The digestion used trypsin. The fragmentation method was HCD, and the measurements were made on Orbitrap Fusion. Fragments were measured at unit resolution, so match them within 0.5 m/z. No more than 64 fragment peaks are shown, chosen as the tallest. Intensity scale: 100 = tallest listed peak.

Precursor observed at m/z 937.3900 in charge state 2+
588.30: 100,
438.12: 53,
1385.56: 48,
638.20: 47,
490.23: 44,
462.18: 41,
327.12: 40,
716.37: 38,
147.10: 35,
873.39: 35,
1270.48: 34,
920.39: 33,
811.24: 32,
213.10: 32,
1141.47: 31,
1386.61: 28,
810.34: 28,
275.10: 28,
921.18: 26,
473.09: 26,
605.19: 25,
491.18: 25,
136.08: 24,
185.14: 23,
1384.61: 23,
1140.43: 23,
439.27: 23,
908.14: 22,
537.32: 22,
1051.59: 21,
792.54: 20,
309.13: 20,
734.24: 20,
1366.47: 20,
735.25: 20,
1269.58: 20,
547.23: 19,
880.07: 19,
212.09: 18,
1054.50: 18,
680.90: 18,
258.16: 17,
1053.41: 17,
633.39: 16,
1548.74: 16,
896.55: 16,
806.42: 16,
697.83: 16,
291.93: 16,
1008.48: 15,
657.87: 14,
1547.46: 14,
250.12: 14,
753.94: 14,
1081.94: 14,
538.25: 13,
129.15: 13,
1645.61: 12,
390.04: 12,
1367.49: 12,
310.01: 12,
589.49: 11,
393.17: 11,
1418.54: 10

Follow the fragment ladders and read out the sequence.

The precursor sits at m/z 937.3900 with charge 2+, so the neutral mass is 1872.765 Da.

Beginning at water plus a proton (19.018), read the y ions from the C-terminus:
y1 147.10: +128.08 = K/Q
y2 275.10: +128.00 = K/Q
y3 438.12: +163.02 = Y
y4 537.32: +99.20 = V
y5 638.20: +100.88 = T
y7 810.34: +172.14 = a gap that may be A + T, or D + G (this step gives no order)
y9 1053.41: +243.07 = a gap that may be D + K/Q, or E + N, or G + W, or R + S (this step gives no order)
y10 1140.43: +87.02 = S
y11 1269.58: +129.15 = E
y12 1384.61: +115.03 = D
Subtract the last y ion from the whole peptide (MH+): 489.16 = a gap, not read here

b-ion series, N-terminus onward, starting at 1.007 (a proton):
b2 213.10: +212.09 = a gap that may be D + P, or L/I + V (this step gives no order)
b3 327.12: +114.02 = N
b4 490.23: +163.11 = Y
b5 605.19: +114.96 = D
b6 734.24: +129.05 = E

Combined: <gap 212.09>NYDES<gap 243.07><gap 172.14>TVY(K/Q)(K/Q). These steps give only the mass of each gap.

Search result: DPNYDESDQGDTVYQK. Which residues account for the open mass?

212.09: DP, 212.080 by calculation
243.07: DQ, 243.086 by calculation
172.14: GD, 172.048 by calculation
Its calculated mass is 1872.765 Da, and the precursor gives 1872.765.

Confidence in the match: 0.99
Matched peaks:
129.15  y1-H2O
136.08  immonium Y
147.10  y1
185.14  a2
213.10  b2
258.16  y2-NH3
275.10  y2
309.13  b3-H2O
327.12  b3
438.12  y3
462.18  a4
473.09  b4-NH3
490.23  b4
537.32  y4
605.19  b5
638.20  y5
716.37  b6-H2O
734.24  b6
810.34  y7
880.07  y15^2
1053.41  y9
1140.43  y10
1269.58  y11
1366.47  y12-H2O
1367.49  y12-H2O isotope
1384.61  y12
1418.54  b13-H2O